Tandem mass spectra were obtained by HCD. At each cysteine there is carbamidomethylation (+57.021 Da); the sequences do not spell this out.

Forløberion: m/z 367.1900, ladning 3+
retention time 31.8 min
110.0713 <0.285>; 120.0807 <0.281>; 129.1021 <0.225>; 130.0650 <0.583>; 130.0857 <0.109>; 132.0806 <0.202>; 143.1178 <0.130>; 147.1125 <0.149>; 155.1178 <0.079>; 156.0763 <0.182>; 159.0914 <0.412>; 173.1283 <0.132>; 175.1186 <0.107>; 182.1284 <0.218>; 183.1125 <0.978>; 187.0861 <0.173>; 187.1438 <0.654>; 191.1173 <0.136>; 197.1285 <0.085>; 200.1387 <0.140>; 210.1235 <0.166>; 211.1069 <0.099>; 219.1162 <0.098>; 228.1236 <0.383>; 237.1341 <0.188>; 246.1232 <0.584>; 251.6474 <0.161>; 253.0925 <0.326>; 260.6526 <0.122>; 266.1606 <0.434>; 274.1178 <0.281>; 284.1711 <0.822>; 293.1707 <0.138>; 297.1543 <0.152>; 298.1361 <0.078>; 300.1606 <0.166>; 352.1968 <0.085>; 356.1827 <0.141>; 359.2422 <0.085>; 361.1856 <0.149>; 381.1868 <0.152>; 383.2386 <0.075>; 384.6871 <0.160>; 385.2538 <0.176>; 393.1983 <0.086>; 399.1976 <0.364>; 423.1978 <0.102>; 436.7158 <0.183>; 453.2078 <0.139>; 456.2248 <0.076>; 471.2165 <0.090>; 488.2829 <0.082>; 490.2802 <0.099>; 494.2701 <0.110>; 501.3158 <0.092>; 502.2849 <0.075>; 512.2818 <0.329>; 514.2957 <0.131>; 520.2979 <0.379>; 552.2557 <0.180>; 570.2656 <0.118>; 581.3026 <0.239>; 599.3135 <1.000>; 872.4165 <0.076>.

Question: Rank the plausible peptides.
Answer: QVSWSLDHK, very strong

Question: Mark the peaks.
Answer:
147.11 → y1
284.17 → y2
399.20 → y3
512.28 → y4
599.31 → y5
300.16 → y5++
393.20 → y6++
872.42 → y7
436.72 → y7++
129.10 → y1-H2O
130.09 → y1-NH3
266.16 → y2-H2O
381.19 → y3-H2O
494.27 → y4-H2O
581.30 → y5-H2O
384.69 → y6-NH3++
210.12 → b2-H2O
211.11 → b2-NH3
297.15 → b3-H2O
298.14 → b3-NH3
570.27 → b5-H2O
200.14 → a2
361.19 → p-H2O+++
453.21 → internal SLDH
110.07 → imm. H
159.09 → imm. W